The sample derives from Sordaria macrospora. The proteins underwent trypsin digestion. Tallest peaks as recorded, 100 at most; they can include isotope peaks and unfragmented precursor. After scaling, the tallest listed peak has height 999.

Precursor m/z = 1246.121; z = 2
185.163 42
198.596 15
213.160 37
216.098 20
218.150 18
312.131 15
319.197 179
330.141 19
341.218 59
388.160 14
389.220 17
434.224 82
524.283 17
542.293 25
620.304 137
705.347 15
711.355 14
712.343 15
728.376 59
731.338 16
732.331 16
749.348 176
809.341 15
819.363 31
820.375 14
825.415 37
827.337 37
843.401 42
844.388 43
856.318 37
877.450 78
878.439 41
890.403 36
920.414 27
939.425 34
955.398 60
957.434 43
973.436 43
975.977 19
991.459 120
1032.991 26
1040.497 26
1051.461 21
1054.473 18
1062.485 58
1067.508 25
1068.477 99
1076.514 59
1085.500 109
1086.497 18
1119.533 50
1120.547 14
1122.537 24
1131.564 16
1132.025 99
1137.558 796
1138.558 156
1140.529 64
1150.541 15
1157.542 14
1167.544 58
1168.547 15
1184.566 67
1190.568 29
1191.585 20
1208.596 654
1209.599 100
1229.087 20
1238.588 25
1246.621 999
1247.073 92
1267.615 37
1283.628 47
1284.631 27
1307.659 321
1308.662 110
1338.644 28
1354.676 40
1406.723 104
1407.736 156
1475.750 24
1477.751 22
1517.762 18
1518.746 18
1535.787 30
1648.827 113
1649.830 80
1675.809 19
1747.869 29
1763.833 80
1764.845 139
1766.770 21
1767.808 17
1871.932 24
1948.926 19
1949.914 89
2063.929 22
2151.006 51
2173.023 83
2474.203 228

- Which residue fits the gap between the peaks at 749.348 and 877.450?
  Measured gap 128.102 versus residue mass 128.095: a match to lysine (K).

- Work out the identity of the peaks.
    218.15 y2 +AK
  319.20 y3 +T
  434.22 y4 +D
  620.30 y5 +W
  749.35 y6 +E
  877.45 y7 +K
  1040.50 y8 +Y
  1137.56 y9 +P
  1208.60 y10 +A
  1307.66 y11 +V
  1406.72 y12 +V
  1648.83 y14 +NQ
  1763.83 y15 +D
  1949.91 y16 +W
  2151.01 y18 +SN
  213.16 b2 +LV
  341.22 b3 +Q
  542.29 b5 +SN
  728.38 b6 +W
  843.40 b7 +D
  957.43 b8 +N
  1085.50 b9 +Q
  1184.57 b10 +V
  1283.63 b11 +V
  1354.68 b12 +A
  1871.93 b16
  2173.02 b18 +WD
  731.34 y6-H2O
  732.33 y6-NH3
  1119.53 y9-H2O
  1190.57 y10-H2O
  1517.76 y13-NH3
  524.28 b5-H2O
  711.36 b6-NH3
  939.43 b8-H2O
  1068.48 b9-NH3
  1167.54 b10-NH3
  185.16 a2
  216.10 int. QS
  312.13 int. QSN-H2O
  330.14 int. QSN
  388.16 int. SNW
  389.22 int. PYK
  819.36 int. PYKEWD
  1086.50 b9 iso1
  1138.56 y9 iso1
  1168.55 b10-NH3 iso1
  1209.60 y10 iso1
  1284.63 b11 iso1
  1308.66 y11 iso1
  1407.74 y12 iso1
  1649.83 y14 iso1
  1764.85 y15 iso1

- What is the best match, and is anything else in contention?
    LVQSNWDNQVVAPYKEWDTAK - 99%

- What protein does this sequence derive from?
  MSC1 protein (SMACR_07332, A0A8S8ZCX6), residues 59 to 79.